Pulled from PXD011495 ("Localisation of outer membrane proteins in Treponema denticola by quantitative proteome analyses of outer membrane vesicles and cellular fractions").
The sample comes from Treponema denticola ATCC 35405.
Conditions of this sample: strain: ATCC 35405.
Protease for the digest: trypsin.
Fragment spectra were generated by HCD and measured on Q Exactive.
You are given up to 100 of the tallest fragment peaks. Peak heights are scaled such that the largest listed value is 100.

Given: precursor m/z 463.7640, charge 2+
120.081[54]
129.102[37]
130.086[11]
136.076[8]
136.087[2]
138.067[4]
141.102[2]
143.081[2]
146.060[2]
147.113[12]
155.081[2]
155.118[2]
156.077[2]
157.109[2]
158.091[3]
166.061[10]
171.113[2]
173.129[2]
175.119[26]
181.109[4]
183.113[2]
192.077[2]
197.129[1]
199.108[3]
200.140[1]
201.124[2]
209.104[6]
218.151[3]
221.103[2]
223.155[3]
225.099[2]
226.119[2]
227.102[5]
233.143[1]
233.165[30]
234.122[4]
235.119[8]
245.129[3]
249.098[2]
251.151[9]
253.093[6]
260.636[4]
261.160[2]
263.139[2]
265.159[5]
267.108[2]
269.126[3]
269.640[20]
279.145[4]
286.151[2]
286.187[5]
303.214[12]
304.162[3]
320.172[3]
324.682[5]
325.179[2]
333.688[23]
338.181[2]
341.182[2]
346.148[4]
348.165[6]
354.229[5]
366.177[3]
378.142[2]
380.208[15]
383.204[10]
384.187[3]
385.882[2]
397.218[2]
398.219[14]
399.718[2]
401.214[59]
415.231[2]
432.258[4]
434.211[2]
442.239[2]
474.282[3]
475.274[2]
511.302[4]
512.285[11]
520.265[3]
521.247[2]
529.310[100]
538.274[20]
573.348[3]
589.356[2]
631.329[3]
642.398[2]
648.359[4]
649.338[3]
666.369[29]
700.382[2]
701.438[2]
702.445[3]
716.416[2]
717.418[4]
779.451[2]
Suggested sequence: FIHPERK
Confidence in the match: 0.99
Mods: none
Formula: C43H67N13O10
Monoisotopic mass: 925.5134 Da
Precursor error: +0.1 ppm
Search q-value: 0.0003
Species: Treponema denticola
Ion assignments: {"147.113": "y1", "303.214": "y2", "432.258": "y3", "529.310": "y4", "265.159": "y4(2+)", "666.369": "y5", "333.688": "y5(2+)", "779.451": "y6", "261.160": "b2", "398.219": "b3", "129.102": "y1-H2O", "130.086": "y1-NH3", "286.187": "y2-NH3", "415.231": "y3-NH3", "511.302": "y4-H2O", "512.285": "y4-NH3", "648.359": "y5-H2O", "649.338": "y5-NH3", "324.682": "y5-H2O(2+)", "325.179": "y5-NH3(2+)", "380.208": "b3-H2O", "233.165": "a2", "199.108": "internal PE-CO", "223.155": "internal IH-CO", "227.102": "internal PE", "235.119": "internal HP", "251.151": "internal IH", "286.151": "internal ER", "383.204": "internal PER", "520.265": "internal HPER", "120.081": "imm. F"}